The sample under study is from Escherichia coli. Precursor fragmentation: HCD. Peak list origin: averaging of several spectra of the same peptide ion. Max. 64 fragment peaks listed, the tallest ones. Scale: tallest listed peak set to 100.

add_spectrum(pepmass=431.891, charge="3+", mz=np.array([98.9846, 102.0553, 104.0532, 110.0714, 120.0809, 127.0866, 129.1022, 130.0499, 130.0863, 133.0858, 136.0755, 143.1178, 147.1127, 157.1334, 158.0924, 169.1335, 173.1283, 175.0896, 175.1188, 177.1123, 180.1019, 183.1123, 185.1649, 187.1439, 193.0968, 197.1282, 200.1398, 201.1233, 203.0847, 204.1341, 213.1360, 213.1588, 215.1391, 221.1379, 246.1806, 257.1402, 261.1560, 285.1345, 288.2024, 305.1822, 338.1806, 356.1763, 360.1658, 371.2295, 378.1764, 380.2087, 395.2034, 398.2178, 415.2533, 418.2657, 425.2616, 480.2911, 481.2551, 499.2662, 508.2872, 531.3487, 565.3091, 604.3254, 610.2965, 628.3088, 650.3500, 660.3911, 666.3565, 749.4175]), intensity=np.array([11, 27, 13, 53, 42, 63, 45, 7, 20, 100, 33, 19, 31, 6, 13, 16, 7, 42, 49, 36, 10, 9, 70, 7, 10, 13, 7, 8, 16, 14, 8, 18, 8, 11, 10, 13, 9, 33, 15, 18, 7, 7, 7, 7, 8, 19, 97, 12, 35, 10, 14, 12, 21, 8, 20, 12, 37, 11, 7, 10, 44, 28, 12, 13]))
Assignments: 175.1188 -> y1 | 338.1806 -> y2 | 395.2034 -> y3 | 508.2872 -> y4 | 565.3091 -> y5 | 666.3565 -> y6 | 285.1345 -> b2 | 398.2178 -> b3 | 499.2662 -> b4 | 628.3088 -> b5 | 158.0924 -> y1-NH3 | 378.1764 -> y3-NH3 | 380.2087 -> b3-H2O | 481.2551 -> b4-H2O | 610.2965 -> b5-H2O | 356.1763 -> b6-H2O++ | 257.1402 -> a2 | 102.0553 -> imm. E | 110.0714 -> imm. H | 120.0809 -> imm. F | 136.0755 -> imm. Y
Top hit: HFITETGIGYR
Match probability: 0.99
Formula: C59H88N16O17; Theoretical neutral mass: 1292.6513 Da; Order not fixed by the main ion series: H1-F2